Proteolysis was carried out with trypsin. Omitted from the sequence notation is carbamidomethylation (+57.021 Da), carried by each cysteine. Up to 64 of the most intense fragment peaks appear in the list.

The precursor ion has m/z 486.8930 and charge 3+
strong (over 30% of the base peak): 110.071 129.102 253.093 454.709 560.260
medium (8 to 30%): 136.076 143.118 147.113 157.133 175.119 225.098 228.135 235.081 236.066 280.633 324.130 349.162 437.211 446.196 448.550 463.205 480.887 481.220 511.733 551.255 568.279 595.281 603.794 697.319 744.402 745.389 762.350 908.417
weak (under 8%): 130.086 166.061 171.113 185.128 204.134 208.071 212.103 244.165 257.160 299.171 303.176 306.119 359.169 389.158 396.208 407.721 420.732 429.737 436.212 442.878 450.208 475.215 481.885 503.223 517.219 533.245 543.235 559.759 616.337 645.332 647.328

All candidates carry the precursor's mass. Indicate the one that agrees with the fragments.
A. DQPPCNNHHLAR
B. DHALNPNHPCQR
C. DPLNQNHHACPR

B, i.e. DHALNPNHPCQR. A count of matched b and y ions gives 2 for A, 18 for B and 3 for C.

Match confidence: 99%
Peak labels:
mz,ion
175.119,y1
303.176,y2
463.205,y3
560.260,y4
280.633,y4++
697.319,y5
349.162,y5++
908.417,y7
454.709,y7++
511.733,y8++
568.279,y9++
603.794,y10++
448.550,y11+++
253.093,b2
324.130,b3
437.211,b4
551.255,b5
762.350,b7
450.208,b8++
543.235,y4-NH3
446.196,y7-NH3++
503.223,y8-NH3++
559.759,y9-NH3++
595.281,y10-NH3++
235.081,b2-H2O
306.119,b3-H2O
533.245,b5-H2O
225.098,a2
480.887,precursor-H2O+++
481.220,precursor-NH3+++
157.133,internal-AL-CO
185.128,internal-AL
212.103,internal-NP
228.135,internal-LN
299.171,internal-ALN
110.071,imm H